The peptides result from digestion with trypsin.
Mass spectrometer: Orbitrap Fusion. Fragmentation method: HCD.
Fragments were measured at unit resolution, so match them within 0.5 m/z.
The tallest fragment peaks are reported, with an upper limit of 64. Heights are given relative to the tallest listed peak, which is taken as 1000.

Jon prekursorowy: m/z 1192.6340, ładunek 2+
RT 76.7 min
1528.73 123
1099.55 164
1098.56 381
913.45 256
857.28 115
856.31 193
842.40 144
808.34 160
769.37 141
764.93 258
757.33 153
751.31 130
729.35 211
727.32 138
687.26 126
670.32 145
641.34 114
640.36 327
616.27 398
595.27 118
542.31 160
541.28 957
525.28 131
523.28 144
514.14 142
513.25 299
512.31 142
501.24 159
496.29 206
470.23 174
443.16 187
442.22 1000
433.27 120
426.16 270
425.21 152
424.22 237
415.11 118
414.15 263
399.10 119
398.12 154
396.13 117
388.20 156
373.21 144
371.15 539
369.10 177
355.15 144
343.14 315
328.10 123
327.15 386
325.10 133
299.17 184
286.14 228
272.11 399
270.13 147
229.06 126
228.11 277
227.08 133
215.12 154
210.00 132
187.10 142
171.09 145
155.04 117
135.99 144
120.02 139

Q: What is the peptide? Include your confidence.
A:
#1 DVGVAVVESPGYLGQALLDQFAK[Label:13C(6)15N(2)]: 0.99

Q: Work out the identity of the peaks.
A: y1 +K[Label:13C(6)15N(2)] = 155.04; y3 +FA = 373.21; y4 +Q = 501.24; y5 +D = 616.27; y6 +L = 729.35; y7 +L = 842.40; y8 +A = 913.45; y10 +GQ = 1098.56; y14 = 1528.73; y14++ = 764.93; y15++ +S = 808.34; b2 +DV = 215.12; b3 +G = 272.11; b4 +V = 371.15; b5 +A = 442.22; b6 +V = 541.28; b7 +V = 640.36; b8 +E = 769.37; b9 +S = 856.31; y3-H2O = 355.15; b5-H2O = 424.22; b6-H2O = 523.28; b8-H2O = 751.31; a2 = 187.10; a4 = 343.14; a5 = 414.15; a6 = 513.25; immonium F = 120.02; immonium Y = 135.99; b5 isotope = 443.16; b6 isotope = 542.31; b7 isotope = 641.34; b9 isotope = 857.28; y10 isotope = 1099.55

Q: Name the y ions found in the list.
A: y1, y3, y4, y5, y6, y7, y8, y10, y14 and y15.